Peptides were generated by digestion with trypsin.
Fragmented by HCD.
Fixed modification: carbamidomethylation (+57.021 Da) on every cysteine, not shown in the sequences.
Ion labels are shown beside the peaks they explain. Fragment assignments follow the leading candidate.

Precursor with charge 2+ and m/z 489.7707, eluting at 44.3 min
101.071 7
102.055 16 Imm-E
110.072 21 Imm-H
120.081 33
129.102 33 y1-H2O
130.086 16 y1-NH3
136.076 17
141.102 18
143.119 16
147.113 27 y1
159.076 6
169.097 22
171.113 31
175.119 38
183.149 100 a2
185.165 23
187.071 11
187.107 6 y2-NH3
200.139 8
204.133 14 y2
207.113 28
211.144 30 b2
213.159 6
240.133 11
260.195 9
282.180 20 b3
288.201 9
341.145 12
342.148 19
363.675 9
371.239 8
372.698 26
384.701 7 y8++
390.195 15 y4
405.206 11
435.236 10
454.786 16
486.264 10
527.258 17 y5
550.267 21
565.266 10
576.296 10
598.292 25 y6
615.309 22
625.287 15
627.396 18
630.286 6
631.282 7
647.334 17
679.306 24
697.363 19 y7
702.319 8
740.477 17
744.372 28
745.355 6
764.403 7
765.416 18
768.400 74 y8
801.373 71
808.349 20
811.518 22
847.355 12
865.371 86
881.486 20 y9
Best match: PIAVAHGEGK
Estimated probability: 0.99
Chemical formula: C43H71N13O13
Theoretical neutral mass: 977.5294 Da
Mass error: -2.6 ppm
Matched intensity: 35%